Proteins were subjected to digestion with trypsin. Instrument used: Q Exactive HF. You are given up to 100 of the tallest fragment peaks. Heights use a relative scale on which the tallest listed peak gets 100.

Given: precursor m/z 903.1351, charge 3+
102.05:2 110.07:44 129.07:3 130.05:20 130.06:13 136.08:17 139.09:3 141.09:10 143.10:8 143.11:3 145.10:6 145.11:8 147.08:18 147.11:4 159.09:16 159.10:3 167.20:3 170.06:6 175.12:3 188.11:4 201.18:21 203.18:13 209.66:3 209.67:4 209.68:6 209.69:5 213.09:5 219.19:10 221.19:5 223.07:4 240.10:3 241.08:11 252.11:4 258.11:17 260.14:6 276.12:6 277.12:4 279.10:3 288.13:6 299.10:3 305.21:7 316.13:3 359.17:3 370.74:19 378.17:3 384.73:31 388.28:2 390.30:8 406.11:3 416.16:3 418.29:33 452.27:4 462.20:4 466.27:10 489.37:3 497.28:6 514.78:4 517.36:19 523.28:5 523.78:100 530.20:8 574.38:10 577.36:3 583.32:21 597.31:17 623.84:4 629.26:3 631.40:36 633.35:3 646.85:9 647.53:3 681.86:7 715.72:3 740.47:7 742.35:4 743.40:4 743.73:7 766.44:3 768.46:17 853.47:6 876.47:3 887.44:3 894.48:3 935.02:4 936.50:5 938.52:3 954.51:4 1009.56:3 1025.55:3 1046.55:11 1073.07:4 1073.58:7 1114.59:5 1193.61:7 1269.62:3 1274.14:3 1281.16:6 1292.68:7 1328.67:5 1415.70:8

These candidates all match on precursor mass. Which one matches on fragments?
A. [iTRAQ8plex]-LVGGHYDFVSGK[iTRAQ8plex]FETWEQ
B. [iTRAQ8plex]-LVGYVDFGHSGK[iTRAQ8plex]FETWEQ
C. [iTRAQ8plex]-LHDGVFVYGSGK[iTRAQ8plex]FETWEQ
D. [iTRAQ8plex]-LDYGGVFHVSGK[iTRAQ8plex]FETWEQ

It's A: [iTRAQ8plex]-LVGGHYDFVSGK[iTRAQ8plex]FETWEQ. b and y ions matched to peaks: 21 for A, 13 for B, 11 for C and 13 for D.

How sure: almost certain, 99%
Fragment matches: y1 = 147.08, y2 = 276.12, y3 = 462.20, y8 = 1328.67, y9 = 1415.70, b1 = 418.29, b2 = 517.36, b3 = 574.38, b4 = 631.40, b5 = 768.46, b5++ = 384.73, b6++ = 466.27, b7 = 1046.55, b7++ = 523.78, b8 = 1193.61, b8++ = 597.31, b9 = 1292.68, b9++ = 646.85, b12++ = 935.02, b14++ = 1073.07, b17++ = 1281.16, y1-H2O = 129.07, y1-NH3 = 130.05, y2-H2O = 258.11, b7-H2O++ = 514.78, b15-H2O++ = 1114.59, a1 = 390.30, a2 = 489.37, a5 = 740.47, int(GGH) = 252.11, int(TW-CO) = 260.14, int(FE) = 277.12, int(YD) = 279.10, int(TW) = 288.13, int(WE) = 316.13, int(FET) = 378.17, int(HYD) = 416.16, int(SGK[iTRAQ8plex]) = 577.36, int(GK[iTRAQ8plex]FE) = 766.44, immonium E = 102.05, immonium H = 110.07, immonium Y = 136.08, immonium W = 159.09, b14++ isotope = 1073.58